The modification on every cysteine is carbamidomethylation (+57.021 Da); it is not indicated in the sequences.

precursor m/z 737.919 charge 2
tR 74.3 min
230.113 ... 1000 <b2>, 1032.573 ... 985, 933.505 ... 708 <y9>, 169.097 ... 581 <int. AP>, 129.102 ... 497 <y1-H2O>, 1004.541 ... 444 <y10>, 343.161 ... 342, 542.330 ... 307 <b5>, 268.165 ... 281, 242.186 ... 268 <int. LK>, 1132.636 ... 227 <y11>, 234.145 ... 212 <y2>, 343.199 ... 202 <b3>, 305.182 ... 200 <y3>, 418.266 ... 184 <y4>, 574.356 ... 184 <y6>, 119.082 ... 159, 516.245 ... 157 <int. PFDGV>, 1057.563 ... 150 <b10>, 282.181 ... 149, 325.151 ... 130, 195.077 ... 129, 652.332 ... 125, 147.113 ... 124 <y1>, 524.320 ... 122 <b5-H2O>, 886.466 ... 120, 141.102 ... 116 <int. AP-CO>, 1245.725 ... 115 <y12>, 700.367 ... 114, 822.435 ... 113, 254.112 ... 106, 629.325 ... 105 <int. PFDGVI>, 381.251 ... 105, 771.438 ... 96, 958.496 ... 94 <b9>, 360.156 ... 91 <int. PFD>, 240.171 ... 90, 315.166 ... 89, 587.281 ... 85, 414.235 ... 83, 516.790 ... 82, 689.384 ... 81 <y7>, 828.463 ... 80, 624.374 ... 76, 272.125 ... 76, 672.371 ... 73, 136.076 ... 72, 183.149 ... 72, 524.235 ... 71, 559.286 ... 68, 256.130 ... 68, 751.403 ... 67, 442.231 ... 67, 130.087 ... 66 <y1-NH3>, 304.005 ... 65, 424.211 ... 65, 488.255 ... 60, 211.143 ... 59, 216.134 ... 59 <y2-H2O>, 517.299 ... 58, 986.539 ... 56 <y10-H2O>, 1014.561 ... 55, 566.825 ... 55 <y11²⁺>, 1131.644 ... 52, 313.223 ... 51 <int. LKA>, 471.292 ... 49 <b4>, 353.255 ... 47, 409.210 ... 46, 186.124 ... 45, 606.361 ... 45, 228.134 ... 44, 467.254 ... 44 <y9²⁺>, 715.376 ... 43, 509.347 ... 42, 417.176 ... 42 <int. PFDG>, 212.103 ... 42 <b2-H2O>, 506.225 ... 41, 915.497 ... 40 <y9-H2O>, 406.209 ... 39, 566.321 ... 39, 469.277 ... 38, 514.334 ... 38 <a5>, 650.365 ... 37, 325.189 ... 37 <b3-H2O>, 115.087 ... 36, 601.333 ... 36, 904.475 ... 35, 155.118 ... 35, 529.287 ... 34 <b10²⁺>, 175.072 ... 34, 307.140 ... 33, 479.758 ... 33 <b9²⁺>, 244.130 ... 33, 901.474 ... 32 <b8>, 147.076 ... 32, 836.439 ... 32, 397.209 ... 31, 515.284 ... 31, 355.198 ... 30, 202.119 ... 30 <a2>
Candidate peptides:
1) TQLKAPFDGVIASK (0.99)
Modifications: none
Chemical formula: C67H111N17O20
Calculated monoisotopic mass: 1473.8191 Da
Matched intensity: 56%
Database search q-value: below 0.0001
From protein: CzcB-like barrel-sandwich hybrid domain-containing protein (HCBAA847_0629, A0AAI8QFR2)
Residues: 125-138
Observed mass: 1473.823 Da
Order not fixed by the main ion series: T1-Q2, P6-F7
Another precursor seems to contribute: SSPAVPIAVKDFDK, 2+, precursor 737.40. Ions: 175.072 [b2] | 272.125 [b3] | 343.161 [b4] | 409.210 [y3] | 442.231 [b5] | 524.235 [y4] | 652.332 [y5] | 751.403 [y6] | 822.435 [y7] | 1032.573 [y9] | 1131.644 [y10]

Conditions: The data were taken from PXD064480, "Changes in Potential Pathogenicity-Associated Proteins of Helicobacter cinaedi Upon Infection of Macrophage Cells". The sample originates from Helicobacter cinaedi CCUG 18818 = ATCC BAA-847. Experimental condition: strain: ATCC BAA-847. Proteins were cut into peptides with trypsin. Acquisition instrument: Q Exactive HF.